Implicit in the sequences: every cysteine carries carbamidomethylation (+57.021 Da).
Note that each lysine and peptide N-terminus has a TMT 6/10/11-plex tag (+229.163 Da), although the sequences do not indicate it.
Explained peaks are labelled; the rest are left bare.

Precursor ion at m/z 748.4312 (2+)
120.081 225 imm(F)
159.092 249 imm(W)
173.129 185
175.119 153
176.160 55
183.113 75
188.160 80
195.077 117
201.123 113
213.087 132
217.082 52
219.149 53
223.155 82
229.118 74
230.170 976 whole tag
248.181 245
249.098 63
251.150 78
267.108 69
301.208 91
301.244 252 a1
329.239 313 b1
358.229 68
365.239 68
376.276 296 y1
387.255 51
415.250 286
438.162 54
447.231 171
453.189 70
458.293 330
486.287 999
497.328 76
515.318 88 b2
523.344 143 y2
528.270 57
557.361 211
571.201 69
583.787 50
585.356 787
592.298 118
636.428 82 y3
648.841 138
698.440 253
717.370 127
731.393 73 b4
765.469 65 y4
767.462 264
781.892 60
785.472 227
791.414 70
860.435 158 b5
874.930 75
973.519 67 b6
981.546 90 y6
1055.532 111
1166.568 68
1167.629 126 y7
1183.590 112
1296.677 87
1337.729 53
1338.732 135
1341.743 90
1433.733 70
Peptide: VWSEELFK
Estimated confidence: 99%
Calculated mass: 1494.8488 Da; Mass error: -0.6 ppm; Backbone bonds with an ion: 6 of 7; From protein: 1-phosphatidylinositol 4,5-bisphosphate phosphodiesterase beta-3 (PLCB3, Q01970); Taxon: Homo sapiens; Observed mass: 1494.848 Da

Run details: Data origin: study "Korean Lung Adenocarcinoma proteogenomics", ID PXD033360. The sample analysed here came from Homo sapiens. Protease for the digest: trypsin. Acquisition details: instrument Q Exactive, fragmentation HCD.